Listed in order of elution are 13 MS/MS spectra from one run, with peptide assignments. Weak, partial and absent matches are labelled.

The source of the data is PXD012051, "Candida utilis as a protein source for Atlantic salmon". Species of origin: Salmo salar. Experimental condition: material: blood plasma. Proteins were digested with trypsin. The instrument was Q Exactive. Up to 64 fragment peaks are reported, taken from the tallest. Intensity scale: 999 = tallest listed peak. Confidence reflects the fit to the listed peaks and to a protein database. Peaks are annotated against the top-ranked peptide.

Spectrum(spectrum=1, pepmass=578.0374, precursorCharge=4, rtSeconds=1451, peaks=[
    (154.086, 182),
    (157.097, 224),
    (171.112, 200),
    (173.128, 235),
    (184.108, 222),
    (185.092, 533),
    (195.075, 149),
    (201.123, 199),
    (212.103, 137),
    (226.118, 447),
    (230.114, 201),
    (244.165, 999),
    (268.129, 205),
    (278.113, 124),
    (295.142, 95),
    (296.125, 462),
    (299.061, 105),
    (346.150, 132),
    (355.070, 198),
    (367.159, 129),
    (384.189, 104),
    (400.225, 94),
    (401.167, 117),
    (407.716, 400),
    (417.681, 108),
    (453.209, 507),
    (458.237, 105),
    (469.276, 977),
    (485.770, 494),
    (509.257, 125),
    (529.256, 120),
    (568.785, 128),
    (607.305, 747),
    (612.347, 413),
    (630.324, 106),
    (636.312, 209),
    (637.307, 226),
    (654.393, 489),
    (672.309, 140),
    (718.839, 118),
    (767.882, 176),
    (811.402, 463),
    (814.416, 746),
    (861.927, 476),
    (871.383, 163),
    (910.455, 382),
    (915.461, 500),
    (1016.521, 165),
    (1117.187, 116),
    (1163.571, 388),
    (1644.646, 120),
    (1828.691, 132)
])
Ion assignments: 157.097 is int SP-CO | 185.092 is int SP | 212.103 is b(2)-H2O | 226.118 is int PQ | 230.114 is b(2) | 244.165 is y(2) | 384.189 is b(4)-H2O | 401.167 is int PTSD | 407.716 is y(7)^2 | 458.237 is y(8)^2 | 469.276 is y(4) | 607.305 is y(16)^3 | 636.312 is y(17)^3 | 654.393 is y(6) | 767.882 is y(13)^2 | 811.402 is y(14)^2 | 814.416 is y(7) | 861.927 is y(15)^2 | 871.383 is b(9)-H2O | 910.455 is y(16)^2 | 915.461 is y(8) | 1016.521 is y(9) | 1163.571 is y(10)
Ranked matches: {"QTTASPTSDKQFTTC(+57.02)GKPQPK picked at isotope +1": "99%"}
Chemical formula: C97H158N28O35S; Calculated mass: 2307.1165 Da; Precursor neutral mass: 2308.120 Da (M+1 peak)

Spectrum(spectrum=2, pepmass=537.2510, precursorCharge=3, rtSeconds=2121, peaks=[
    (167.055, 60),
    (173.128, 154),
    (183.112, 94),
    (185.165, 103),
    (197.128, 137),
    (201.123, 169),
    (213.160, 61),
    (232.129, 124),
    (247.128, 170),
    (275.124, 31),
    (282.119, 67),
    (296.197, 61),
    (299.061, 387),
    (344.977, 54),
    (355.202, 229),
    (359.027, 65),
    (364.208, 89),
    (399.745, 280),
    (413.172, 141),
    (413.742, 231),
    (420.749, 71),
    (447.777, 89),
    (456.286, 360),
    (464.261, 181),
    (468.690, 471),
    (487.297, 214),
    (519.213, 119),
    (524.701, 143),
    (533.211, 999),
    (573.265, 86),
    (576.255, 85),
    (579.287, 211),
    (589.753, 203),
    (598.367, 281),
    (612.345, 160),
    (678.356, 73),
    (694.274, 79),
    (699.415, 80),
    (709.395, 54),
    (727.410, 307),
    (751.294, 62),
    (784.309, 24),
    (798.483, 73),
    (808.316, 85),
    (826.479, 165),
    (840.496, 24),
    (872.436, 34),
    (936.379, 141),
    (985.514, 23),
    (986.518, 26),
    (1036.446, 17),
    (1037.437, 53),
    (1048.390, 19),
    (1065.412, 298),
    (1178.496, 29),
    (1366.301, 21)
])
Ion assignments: 232.129 is y(2) | 282.119 is b(3) | 468.690 is b(10)^2 | 524.701 is b(11)-NH3^2 | 533.211 is b(11)^2 | 589.753 is b(12)^2 | 694.274 is b(7) | 751.294 is b(8) | 808.316 is b(9) | 936.379 is b(10) | 1048.390 is b(11)-NH3 | 1065.412 is b(11) | 1178.496 is b(12)
Ranked matches: {"GSHSHGMGGQEIVTVN": "99%"}
Chemical formula: C65H104N22O24S; Calculated mass: 1608.7315 Da; Precursor neutral mass: 1608.731 Da; Specificity: one end was not made by the enzyme

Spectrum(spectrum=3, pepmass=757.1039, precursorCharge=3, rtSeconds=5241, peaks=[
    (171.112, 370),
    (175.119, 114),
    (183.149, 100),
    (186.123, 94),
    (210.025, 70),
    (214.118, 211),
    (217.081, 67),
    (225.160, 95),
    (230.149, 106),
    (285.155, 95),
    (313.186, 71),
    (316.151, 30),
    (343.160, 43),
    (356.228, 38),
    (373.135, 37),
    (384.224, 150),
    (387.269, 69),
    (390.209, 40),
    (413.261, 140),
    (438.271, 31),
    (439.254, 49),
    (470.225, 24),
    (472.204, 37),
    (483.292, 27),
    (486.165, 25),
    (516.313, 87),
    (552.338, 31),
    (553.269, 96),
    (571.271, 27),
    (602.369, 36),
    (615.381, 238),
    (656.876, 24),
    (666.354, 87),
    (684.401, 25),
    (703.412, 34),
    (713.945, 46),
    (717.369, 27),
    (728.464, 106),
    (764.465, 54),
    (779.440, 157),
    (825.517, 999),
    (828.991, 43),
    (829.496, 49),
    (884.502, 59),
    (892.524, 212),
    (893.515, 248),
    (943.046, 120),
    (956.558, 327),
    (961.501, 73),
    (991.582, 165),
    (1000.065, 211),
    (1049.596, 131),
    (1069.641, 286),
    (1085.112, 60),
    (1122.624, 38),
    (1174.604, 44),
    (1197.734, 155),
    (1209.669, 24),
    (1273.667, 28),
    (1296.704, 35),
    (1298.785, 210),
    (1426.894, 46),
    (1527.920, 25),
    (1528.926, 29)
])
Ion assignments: 171.112 is b(2) | 175.119 is y(1) | 186.123 is int VN-CO | 214.118 is int VN | 230.149 is int TK | 285.155 is int AVN | 313.186 is int VNV | 343.160 is int NVE | 356.228 is a(4) | 384.224 is b(4) | 387.269 is y(3) | 413.261 is y(7)^2 | 439.254 is int PIVE | 472.204 is int NVEE | 483.292 is b(5) | 516.313 is y(4) | 552.338 is int PIVEI | 615.381 is y(5) | 656.876 is b(12)^2 | 713.945 is y(12)^2 | 728.464 is y(6) | 764.465 is y(13)^2 | 825.517 is y(7) | 828.991 is y(14)^2 | 829.496 is y(14)^2+i | 884.502 is y(15)-H2O^2 | 893.515 is y(15)^2 | 943.046 is y(16)^2 | 956.558 is y(8) | 1000.065 is y(17)^2 | 1049.596 is y(18)^2 | 1069.641 is y(9) | 1085.112 is y(19)^2 | 1197.734 is y(10) | 1298.785 is y(11) | 1527.920 is y(13) | 1528.926 is y(13)+i
Ranked matches: {"VAVNVEETKTKLMPIVEIVR picked at isotope +1": "99%"}
Chemical formula: C101H178N26O30S; Calculated mass: 2267.2923 Da; Precursor neutral mass: 2268.290 Da (M+1 peak)

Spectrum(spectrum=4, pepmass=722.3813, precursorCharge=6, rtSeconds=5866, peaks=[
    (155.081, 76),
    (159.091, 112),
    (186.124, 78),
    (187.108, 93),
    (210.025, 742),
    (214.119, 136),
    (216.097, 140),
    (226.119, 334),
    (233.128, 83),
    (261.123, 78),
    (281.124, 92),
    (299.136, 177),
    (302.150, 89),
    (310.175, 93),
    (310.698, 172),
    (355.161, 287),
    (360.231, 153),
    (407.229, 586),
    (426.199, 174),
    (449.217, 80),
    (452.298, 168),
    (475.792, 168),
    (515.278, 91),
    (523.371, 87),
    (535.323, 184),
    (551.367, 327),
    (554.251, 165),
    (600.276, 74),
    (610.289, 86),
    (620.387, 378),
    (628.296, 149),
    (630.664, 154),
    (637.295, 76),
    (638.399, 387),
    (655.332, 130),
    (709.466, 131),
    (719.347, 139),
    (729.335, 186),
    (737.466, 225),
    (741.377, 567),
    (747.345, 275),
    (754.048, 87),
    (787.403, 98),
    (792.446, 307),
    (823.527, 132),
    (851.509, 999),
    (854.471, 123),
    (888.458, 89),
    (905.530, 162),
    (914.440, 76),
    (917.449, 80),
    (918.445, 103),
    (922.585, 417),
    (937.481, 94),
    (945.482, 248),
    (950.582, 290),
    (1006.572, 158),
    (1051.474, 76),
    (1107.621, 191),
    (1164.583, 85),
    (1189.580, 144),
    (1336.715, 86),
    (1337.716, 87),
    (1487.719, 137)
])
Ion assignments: 155.081 is int PG | 159.091 is Imm-W | 186.124 is int VN-CO | 187.108 is int VS | 214.119 is int VN | 226.119 is int PQ | 233.128 is int PY-CO | 261.123 is int PY | 299.136 is int PGGS | 302.150 is int PFG | 310.175 is y(2) | 310.698 is b(6)-H2O^2 | 355.161 is int PQE | 360.231 is b(7)-H2O^2 | 407.229 is y(3) | 426.199 is int PQEA | 449.217 is int PFGF | 452.298 is b(4) | 475.792 is b(9)^2 | 523.371 is a(5) | 535.323 is y(4) | 551.367 is b(5) | 620.387 is b(6)-H2O | 628.296 is int PEKDTG | 630.664 is y(16)^3 | 638.399 is b(6) | 737.466 is b(7) | 792.446 is y(6) | 851.509 is b(8) | 888.458 is y(15)-NH3^2 | 905.530 is y(7) | 922.585 is a(9) | 945.482 is y(16)^2 | 950.582 is b(9) | 1006.572 is y(8) | 1107.621 is y(9) | 1336.715 is y(11) | 1337.716 is y(11)+i
Ranked matches: {"RVPVVSVNVPGGSPFGFPEKDTGIPQEAQTQTTIAWKPYK picked at isotope +3": "80%"}
Precursor neutral mass: 4328.244 Da (M+3 peak)

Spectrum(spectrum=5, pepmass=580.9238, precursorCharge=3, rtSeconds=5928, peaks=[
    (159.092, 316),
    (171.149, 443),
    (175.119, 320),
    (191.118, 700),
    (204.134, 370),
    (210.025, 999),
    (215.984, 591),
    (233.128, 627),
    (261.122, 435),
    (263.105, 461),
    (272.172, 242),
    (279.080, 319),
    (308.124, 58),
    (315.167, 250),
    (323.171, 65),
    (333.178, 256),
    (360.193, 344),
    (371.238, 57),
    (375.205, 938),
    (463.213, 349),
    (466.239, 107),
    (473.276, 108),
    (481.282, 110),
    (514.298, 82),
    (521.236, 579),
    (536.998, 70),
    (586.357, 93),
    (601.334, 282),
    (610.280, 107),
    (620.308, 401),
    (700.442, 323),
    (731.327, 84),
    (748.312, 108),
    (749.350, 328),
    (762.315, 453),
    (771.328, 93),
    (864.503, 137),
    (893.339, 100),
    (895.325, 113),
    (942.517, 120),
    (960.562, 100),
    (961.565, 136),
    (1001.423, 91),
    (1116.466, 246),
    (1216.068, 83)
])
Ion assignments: 191.118 is a(2) | 204.134 is y(2) | 261.122 is y(5)^2 | 308.124 is int GYS | 315.167 is y(3)-H2O | 333.178 is y(3) | 521.236 is y(5) | 620.308 is y(6) | 731.327 is y(7)-H2O | 749.350 is y(7) | 762.315 is b(7) | 893.339 is b(8) | 1116.466 is y(10)
Ranked matches: {"AFGYSVDMVEVGMEGK plus a sodium ion in place of a proton (+21.982 Da), site not determined": "90%"}
Precursor neutral mass: 1739.750 Da

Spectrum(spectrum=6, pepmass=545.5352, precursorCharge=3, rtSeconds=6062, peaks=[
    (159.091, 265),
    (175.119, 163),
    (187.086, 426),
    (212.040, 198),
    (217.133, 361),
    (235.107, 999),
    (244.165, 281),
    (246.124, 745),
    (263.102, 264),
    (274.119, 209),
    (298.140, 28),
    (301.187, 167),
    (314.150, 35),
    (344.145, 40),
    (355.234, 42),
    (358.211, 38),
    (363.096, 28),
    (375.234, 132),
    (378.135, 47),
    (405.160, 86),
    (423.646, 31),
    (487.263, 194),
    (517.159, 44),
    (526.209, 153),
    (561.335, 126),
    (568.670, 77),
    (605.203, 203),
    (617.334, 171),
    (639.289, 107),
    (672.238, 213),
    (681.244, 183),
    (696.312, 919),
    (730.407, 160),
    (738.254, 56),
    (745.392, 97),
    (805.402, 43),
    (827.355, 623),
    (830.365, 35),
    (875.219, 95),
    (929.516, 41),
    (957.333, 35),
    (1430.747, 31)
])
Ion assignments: 159.091 is Imm-W | 244.165 is y(2) | 246.124 is a(2) | 274.119 is b(2) | 301.187 is y(3) | 363.096 is int C(+57.02)SD | 378.135 is y(6)^2 | 405.160 is int PFC(+57.02) | 487.263 is y(4) | 672.238 is y(11)-H2O^2 | 681.244 is y(11)^2 | 957.333 is y(8)
Ranked matches: {"SWPFC(+57.02)SDDDWGPK and a calcium ion in place of two protons (+37.947 Da), position not fixed by the fragments": "90%"}
Precursor neutral mass: 1633.584 Da

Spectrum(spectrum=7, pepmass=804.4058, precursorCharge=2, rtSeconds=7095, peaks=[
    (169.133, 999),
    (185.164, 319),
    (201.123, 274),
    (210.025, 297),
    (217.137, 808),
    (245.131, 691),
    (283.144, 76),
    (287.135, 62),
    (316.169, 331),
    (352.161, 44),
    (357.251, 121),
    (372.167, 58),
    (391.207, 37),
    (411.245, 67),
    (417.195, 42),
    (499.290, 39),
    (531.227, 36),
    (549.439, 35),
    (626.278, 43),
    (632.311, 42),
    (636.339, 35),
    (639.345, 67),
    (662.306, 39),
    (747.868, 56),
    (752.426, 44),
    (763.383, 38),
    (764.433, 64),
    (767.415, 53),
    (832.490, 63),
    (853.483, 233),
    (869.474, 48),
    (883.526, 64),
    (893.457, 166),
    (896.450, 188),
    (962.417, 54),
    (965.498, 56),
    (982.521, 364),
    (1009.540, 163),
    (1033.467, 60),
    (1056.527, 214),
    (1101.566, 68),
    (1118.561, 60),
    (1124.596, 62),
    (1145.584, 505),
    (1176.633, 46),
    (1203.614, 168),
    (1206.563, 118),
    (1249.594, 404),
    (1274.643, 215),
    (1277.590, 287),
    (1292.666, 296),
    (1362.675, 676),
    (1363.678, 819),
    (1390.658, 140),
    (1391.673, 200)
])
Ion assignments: no assignments
Ranked matches: unidentified
Precursor neutral mass: 1606.797 Da

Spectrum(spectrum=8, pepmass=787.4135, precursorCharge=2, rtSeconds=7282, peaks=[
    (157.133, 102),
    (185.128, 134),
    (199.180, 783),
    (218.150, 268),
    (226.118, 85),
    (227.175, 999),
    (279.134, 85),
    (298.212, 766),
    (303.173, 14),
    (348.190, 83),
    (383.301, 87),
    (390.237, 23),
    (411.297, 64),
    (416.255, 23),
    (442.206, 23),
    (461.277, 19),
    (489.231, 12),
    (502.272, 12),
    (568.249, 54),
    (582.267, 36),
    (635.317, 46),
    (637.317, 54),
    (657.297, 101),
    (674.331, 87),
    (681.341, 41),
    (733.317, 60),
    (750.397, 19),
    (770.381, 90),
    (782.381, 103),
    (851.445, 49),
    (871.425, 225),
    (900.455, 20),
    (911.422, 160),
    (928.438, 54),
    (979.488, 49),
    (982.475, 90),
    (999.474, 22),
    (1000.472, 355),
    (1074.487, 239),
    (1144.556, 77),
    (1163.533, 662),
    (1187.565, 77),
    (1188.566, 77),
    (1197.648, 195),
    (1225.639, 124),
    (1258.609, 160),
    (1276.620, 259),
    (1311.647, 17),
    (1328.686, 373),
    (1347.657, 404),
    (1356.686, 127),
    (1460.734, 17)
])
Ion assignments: no assignments
Ranked matches: no confident match
Precursor neutral mass: 1572.812 Da

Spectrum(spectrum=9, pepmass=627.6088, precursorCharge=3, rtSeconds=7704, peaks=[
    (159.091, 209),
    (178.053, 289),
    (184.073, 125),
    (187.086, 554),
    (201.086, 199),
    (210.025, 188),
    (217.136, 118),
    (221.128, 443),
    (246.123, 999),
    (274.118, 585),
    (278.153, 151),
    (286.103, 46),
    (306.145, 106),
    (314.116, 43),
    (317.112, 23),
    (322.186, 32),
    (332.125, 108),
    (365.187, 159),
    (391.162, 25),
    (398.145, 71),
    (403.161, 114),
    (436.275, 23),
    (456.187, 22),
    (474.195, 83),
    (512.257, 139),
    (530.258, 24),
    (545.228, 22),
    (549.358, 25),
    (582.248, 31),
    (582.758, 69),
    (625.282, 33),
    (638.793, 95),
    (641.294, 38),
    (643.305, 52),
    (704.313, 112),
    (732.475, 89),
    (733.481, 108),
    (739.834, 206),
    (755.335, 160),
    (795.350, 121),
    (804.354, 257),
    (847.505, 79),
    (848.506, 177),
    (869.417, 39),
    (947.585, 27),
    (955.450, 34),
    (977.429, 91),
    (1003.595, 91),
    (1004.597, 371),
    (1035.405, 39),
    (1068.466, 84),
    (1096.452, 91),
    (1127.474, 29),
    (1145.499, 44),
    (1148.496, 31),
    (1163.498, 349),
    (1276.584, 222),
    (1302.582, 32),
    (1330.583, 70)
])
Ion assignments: 159.091 is Imm-W | 201.086 is int EA | 246.123 is a(2) | 274.118 is b(2) | 278.153 is y(2) | 314.116 is int EAM-H2O | 332.125 is int EAM | 365.187 is y(3) | 391.162 is int NEF | 403.161 is b(3) | 456.187 is b(4)-H2O | 474.195 is b(4) | 512.257 is y(4) | 545.228 is y(9)-NH3^2 | 582.248 is y(10)^2 | 638.793 is y(11)^2 | 641.294 is y(5) | 704.313 is y(12)^2 | 739.834 is y(13)^2 | 755.335 is y(6) | 795.350 is y(14)-H2O^2 | 804.354 is y(14)^2 | 955.450 is y(8) | 1145.499 is y(10)-H2O | 1163.498 is y(10) | 1276.584 is y(11)
Ranked matches: {"SWEAMLGESLNEFSMK and a sodium ion in place of a proton (+21.982 Da), position not fixed by the fragments": "90%"}
Precursor neutral mass: 1879.805 Da

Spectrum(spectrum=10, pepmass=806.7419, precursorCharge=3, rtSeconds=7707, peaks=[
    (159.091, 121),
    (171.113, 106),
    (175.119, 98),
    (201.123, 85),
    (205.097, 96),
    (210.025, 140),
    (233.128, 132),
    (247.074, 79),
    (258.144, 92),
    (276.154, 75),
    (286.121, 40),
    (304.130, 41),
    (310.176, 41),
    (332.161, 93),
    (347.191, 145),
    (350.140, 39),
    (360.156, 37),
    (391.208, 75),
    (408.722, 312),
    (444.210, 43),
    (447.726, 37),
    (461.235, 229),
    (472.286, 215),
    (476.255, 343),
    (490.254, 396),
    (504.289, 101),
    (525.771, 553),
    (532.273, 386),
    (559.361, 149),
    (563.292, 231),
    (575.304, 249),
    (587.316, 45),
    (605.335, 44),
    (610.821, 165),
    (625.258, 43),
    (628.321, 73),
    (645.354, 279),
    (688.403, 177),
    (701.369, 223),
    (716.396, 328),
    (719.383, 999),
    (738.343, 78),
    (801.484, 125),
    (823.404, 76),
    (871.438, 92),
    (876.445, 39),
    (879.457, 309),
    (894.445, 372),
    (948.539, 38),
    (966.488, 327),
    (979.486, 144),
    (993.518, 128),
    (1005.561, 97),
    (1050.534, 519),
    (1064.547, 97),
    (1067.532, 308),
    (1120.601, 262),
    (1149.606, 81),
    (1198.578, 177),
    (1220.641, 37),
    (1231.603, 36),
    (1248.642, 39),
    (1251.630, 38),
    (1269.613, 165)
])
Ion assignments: 171.113 is int AV | 258.144 is y(2)-H2O | 276.154 is y(2) | 286.121 is int AMT-H2O | 304.130 is int AMT | 332.161 is int PYA | 347.191 is y(3) | 391.208 is b(3) | 408.722 is b(7)^2 | 444.210 is y(4)-NH3 | 461.235 is y(4) | 490.254 is b(8)^2 | 504.289 is b(4) | 525.771 is b(9)^2 | 532.273 is y(5) | 563.292 is int PHLTN | 575.304 is b(10)^2 | 605.335 is b(5) | 610.821 is b(11)^2 | 628.321 is y(6)-NH3 | 645.354 is y(6) | 701.369 is b(6)-H2O | 716.396 is y(7) | 719.383 is b(6) | 879.457 is y(8) | 966.488 is y(9) | 979.486 is b(8) | 1050.534 is b(9) | 1067.532 is y(10) | 1149.606 is b(10) | 1198.578 is y(11) | 1220.641 is b(11) | 1269.613 is y(12)
Ranked matches: {"(+43.01)-LPHLTNPYAVAMTSYALANAEK": "80%"}
Precursor neutral mass: 2417.204 Da

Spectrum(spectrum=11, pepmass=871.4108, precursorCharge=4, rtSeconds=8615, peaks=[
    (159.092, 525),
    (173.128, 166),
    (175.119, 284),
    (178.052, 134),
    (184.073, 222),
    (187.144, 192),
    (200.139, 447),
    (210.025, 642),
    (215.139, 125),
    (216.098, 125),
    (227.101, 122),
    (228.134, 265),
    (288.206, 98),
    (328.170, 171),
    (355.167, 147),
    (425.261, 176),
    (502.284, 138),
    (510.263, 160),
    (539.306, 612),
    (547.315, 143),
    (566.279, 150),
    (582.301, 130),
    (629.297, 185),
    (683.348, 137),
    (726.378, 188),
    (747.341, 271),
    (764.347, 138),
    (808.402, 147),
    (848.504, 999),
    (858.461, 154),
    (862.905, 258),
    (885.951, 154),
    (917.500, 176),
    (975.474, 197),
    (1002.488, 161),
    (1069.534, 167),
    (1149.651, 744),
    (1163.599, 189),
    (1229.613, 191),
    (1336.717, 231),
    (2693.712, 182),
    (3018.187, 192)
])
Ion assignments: 159.092 is Imm-W | 175.119 is y(1) | 187.144 is int TL-CO | 200.139 is a(2) | 215.139 is int TL | 216.098 is int GAS | 228.134 is b(2) | 288.206 is y(2) | 425.261 is y(3) | 539.306 is y(4) | 848.504 is y(7) | 885.951 is y(16)^2 | 1149.651 is y(10)
Ranked matches: {"NLGGASVWTLDMDDFSGAFC(+57.02)ADGPFPLVNHLR picked at isotope +3": "90%"}
Chemical formula: C155H227N41O47S2; Calculated mass: 3478.6074 Da; Precursor neutral mass: 3481.614 Da (M+3 peak)

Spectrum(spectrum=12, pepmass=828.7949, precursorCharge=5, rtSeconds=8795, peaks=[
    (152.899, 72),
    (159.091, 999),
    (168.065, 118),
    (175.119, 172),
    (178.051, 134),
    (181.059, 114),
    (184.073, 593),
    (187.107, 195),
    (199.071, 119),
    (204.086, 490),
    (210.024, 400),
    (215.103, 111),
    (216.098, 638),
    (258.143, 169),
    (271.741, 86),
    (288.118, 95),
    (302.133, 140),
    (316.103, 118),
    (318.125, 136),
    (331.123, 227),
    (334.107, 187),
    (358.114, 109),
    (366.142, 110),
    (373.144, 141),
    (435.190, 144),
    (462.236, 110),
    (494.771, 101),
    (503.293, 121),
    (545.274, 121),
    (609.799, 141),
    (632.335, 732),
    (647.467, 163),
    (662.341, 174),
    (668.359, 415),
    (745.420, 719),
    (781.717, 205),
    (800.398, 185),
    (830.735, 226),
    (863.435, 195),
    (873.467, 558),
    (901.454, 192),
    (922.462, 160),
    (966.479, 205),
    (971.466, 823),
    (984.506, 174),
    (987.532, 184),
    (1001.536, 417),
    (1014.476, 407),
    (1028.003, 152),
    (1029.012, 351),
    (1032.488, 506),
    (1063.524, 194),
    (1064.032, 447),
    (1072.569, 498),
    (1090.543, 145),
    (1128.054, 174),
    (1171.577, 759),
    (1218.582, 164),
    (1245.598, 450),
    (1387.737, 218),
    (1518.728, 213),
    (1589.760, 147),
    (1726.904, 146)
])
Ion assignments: 159.091 is Imm-W | 175.119 is y(1) | 187.107 is int DV-CO | 199.071 is b(2)-NH3 | 215.103 is int DV | 216.098 is b(2) | 258.143 is int EK | 288.118 is int SEA | 302.133 is int SDV | 318.125 is int MW | 331.123 is b(3) | 334.107 is int MSD | 435.190 is int FSEA | 503.293 is y(4) | 609.799 is b(10)^2 | 632.335 is y(5) | 745.420 is y(6) | 781.717 is y(21)^3 | 830.735 is y(22)^3 | 873.467 is y(7) | 901.454 is b(8) | 984.506 is y(8)-NH3 | 1001.536 is y(8) | 1014.476 is b(9)-H2O | 1032.488 is b(9) | 1064.032 is y(19)^2 | 1072.569 is y(9) | 1218.582 is b(10) | 1245.598 is y(22)^2 | 1387.737 is y(12) | 1518.728 is y(13)
Ranked matches: {"SQDVEKLTMWMSDVFSEAIS(+27.99)THAMSDIAQQIEEAKR": "20%", "SQDVEKLTMWMSDVFSEAIST(+27.99)HAMSDIAQQIEEAKR": "10%"}
Precursor neutral mass: 4138.938 Da

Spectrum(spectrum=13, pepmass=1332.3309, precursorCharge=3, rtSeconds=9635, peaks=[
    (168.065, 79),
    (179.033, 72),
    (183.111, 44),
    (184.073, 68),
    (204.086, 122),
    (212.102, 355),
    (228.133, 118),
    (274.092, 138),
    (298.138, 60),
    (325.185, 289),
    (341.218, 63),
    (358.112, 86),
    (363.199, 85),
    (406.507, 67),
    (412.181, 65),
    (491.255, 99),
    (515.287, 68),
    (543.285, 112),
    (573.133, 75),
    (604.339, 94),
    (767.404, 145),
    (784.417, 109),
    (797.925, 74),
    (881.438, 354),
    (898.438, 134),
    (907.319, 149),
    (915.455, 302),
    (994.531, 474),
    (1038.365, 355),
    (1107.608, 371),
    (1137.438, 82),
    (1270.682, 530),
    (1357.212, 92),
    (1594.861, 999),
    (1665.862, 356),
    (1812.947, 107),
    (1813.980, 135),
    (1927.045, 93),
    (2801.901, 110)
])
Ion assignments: 212.102 is int PN | 228.133 is b(2) | 325.185 is int PNI | 341.218 is int ILN | 363.199 is y(3) | 412.181 is b(4)-H2O | 491.255 is y(4) | 543.285 is b(5) | 604.339 is y(5) | 767.404 is y(6) | 784.417 is b(7) | 797.925 is y(13)^2 | 881.438 is y(7) | 898.438 is b(8)-NH3 | 915.455 is b(8) | 994.531 is y(8) | 1107.608 is y(9) | 1270.682 is y(10) | 1594.861 is y(13) | 1812.947 is y(15)
Ranked matches: {"NLDSLLQMPYGC(+57.02)GEQNM(+15.99)VLFAPNIYILNYLQSTR picked at isotope +3": "80%", "NLDSLLQMPYGC(+57.02)GEQN(+0.98)M(+15.99)VLFAPNIYILNYLQSTR picked at isotope +2": "5%"}
Precursor neutral mass: 3993.971 Da (M+3 peak)